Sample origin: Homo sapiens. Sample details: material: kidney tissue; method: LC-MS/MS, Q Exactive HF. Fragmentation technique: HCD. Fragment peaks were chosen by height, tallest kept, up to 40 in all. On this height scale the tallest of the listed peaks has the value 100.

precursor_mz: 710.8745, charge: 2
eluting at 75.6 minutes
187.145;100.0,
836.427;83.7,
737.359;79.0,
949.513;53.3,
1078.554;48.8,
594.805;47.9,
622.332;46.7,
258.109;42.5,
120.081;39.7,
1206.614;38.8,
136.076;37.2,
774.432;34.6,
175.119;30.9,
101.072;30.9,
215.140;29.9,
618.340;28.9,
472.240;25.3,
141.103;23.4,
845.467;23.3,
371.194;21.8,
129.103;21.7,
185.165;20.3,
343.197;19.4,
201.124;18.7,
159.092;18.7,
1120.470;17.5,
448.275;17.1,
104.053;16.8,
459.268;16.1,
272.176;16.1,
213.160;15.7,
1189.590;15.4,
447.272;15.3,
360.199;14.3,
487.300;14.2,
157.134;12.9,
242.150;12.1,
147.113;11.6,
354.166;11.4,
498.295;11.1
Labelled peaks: 175.12 [y1 +R], 360.20 [y3 +NA], 459.27 [y4 +V], 622.33 [y5 +Y], 737.36 [y6 +D], 836.43 [y7 +V], 949.51 [y8 +L], 1078.55 [y9 +E], 1206.61 [y10 +Q], 215.14 [b2 +TI], 343.20 [b3 +Q], 472.24 [b4 +E], 1189.59 [y10-NH3], 594.81 [y10-H2O++], 187.15 [a2], 185.17 [LV-CO internal], 213.16 [LV internal], 242.15 [IQ internal], 258.11 [QE internal], 371.19 [IQE internal], 101.07 [Imm-Q], 136.08 [Imm-Y]
First choice: TIQELVDYVNAR (99%)
Molecular formula: C62H101N17O21; Mass error: -0.9 ppm; Share of listed intensity explained: 70%; Bonds covered: 9 of 11; Protein's organism: Homo sapiens; Order taken from the database: T1-I2, N10-A11